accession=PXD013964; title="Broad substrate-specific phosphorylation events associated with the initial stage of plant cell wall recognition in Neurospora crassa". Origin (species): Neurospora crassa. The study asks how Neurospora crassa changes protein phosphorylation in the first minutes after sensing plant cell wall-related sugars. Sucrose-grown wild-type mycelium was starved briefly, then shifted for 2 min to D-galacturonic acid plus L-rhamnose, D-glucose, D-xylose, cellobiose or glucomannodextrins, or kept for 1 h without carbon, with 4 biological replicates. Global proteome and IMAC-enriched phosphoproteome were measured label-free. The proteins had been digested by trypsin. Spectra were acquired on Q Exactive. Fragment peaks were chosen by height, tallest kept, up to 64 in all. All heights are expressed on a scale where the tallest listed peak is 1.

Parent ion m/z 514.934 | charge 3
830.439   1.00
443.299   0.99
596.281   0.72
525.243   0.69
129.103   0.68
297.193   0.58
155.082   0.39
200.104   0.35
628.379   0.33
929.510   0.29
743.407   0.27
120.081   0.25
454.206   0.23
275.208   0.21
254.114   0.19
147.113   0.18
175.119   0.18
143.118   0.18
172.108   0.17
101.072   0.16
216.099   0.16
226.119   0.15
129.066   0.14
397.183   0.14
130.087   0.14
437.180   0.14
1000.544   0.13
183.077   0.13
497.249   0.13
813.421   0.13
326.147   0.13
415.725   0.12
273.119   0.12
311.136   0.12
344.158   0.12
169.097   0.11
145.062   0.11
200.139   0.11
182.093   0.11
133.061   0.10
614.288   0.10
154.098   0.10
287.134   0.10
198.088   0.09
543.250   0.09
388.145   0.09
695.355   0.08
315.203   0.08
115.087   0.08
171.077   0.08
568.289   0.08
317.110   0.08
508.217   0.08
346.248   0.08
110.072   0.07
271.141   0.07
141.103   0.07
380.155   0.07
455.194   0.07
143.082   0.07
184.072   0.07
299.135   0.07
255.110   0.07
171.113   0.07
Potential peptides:
1. QAAGSGAAVSDNAPAKK, 99%
Calculated monoisotopic mass: 1541.7798 Da
Matched intensity: 81%
Backbone bonds with an ion: 11 of 16
Source protein: DUF1687-domain-containing protein (NCU02595, Q7SG25)
Neutral mass: 1541.780 Da
Order taken from the database: Q1-A2, G4-A7, N12-A13
Marked peaks: 147.113 y1; 275.208 y2; 346.248 y3; 443.299 y4; 628.379 y6; 743.407 y7; 830.439 y8; 415.725 y8^2; 929.510 y9; 1000.544 y10; 200.104 b2; 271.141 b3; 543.250 b7; 614.288 b8; 129.103 y1-H2O; 130.087 y1-NH3; 813.421 y8-NH3; 182.093 b2-H2O; 183.077 b2-NH3; 254.114 b3-NH3; 311.136 b4-NH3; 397.183 b5-H2O; 454.206 b6-H2O; 455.194 b6-NH3; 525.243 b7-H2O; 596.281 b8-H2O; 695.355 b9-H2O; 101.072 a1; 172.108 a2; 115.087 AA-CO internal; 129.066 AG internal; 141.103 AP-CO internal; 143.082 AA internal; 143.118 AV-CO internal; 145.062 GS internal; 169.097 AP internal; 171.113 AV internal; 198.088 AGS-H2O internal; 200.139 AK internal; 216.099 AGS internal; 273.119 AGSG internal; 287.134 AAGS internal; 297.193 PAK internal; 317.110 SDN internal; 388.145 SDNA internal